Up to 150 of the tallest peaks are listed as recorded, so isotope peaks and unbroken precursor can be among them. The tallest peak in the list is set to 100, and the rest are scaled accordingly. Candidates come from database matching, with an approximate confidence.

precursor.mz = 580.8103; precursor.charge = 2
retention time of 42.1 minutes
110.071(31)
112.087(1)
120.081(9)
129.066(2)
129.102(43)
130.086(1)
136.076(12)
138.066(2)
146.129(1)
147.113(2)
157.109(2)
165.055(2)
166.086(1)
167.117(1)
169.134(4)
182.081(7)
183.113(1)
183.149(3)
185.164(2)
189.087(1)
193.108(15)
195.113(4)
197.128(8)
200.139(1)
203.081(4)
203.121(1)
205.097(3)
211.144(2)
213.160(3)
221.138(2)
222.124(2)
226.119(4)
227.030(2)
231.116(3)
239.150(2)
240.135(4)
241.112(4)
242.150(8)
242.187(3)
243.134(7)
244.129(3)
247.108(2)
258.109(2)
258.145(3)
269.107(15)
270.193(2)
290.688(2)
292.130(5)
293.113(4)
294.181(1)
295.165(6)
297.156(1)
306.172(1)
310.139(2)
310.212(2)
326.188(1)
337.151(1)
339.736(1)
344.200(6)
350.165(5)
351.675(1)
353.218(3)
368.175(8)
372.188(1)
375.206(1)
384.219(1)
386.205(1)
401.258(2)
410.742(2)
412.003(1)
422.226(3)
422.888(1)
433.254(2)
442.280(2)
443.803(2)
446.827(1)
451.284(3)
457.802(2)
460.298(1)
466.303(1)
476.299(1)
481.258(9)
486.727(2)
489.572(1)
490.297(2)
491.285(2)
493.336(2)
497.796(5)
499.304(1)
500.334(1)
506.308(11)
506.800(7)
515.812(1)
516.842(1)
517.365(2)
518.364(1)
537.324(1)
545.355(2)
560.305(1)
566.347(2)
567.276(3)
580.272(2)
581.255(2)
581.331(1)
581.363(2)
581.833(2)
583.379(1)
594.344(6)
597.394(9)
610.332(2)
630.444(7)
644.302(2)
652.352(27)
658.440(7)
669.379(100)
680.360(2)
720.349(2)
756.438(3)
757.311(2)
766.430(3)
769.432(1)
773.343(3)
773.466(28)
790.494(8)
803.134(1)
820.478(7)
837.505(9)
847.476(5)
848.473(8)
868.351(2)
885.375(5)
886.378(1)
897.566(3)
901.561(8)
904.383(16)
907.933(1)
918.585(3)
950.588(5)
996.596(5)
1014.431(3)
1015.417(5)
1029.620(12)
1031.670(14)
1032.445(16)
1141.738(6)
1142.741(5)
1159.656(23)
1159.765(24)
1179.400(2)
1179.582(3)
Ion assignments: 110.07 is H immonium, 136.08 is Y immonium, 182.08 is y1, 241.11 is a2, 269.11 is b2, 292.13 is y2-H2O, 293.11 is y2-NH3, 310.14 is y2, 350.17 is b3-H2O, 368.18 is b3, 481.26 is b4, 566.35 is a5, 567.28 is y4, 594.34 is b5, 680.36 is y5
Candidates, best first:
#1 HMVLLKEQY	high, 90%
Modifications: none; Chemical formula: C53H85N13O14S; Matched intensity: 15%; Backbone bonds with an ion: 6 of 8; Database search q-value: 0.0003; Protein's organism: Homo sapiens; Stretches of unproven order: H1-M2, K6-E7

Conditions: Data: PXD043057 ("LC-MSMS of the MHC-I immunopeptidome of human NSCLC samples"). The origin of the sample is Homo sapiens. Sample details: material: lung tumor tissue; clinical group: non-small cell lung carcinoma; extract: MHC class I immunoprecipitation (W6/32), eluted peptides. Enzyme: none (no digestion step). The instrument used was orbitrap.